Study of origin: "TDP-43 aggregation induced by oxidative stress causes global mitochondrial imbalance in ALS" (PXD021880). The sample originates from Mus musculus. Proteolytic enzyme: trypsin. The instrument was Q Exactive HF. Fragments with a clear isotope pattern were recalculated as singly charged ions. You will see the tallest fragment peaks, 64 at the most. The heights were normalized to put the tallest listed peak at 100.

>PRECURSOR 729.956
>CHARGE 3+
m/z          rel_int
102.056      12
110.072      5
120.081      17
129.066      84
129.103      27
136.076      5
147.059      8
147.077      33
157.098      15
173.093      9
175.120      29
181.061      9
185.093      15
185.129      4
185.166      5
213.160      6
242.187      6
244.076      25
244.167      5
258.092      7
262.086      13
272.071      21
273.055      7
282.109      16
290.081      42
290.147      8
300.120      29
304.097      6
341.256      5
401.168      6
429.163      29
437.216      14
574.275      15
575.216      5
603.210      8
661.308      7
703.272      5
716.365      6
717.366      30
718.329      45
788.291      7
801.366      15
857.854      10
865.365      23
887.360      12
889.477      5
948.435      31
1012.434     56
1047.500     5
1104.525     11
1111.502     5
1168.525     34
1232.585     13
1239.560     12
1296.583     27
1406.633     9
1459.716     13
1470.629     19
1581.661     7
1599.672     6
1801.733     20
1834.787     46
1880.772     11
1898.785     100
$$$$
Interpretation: EC[+57.0215]PSDEC[+71.0371]GAGVFM[+15.9949]GSHFDR 0.90
Share of listed intensity explained: 81%
Cleavages seen: 17 of 18
Stretches of unproven order: E1-C2
Labelled peaks:
a1: 102.056
H immonium: 110.072
F immonium: 120.081
internal-GA: 129.066
internal-GV-CO: 129.103
internal-GV: 157.098
y1: 175.120
internal-PS: 185.093
internal-C[+57.0215]P: 258.092
a2: 262.086
b2-H2O: 272.071
internal-PSD-H2O: 282.109
b2: 290.081
y2: 290.147
internal-PSD: 300.120
internal-EC[+71.0371]: 304.097
internal-PSDE: 429.163
y3: 437.216
y4: 574.275
internal-PSDEC[+71.0371]: 603.210
y5: 661.308
y6: 718.329
y7-CH4SO: 801.366
y15 2+: 857.854
y7: 865.365
y8-CH4SO: 948.435
y8: 1012.434
y9-CH4SO: 1047.500
y10-CH4SO: 1104.525
y9: 1111.502
y10: 1168.525
y12-CH4SO: 1232.585
y11: 1239.560
y12: 1296.583
y13-CH4SO: 1406.633
y13: 1470.629
y14-H2O: 1581.661
y14: 1599.672
y16: 1801.733
y17-CH4SO: 1834.787
y17-H2O: 1880.772
y17: 1898.785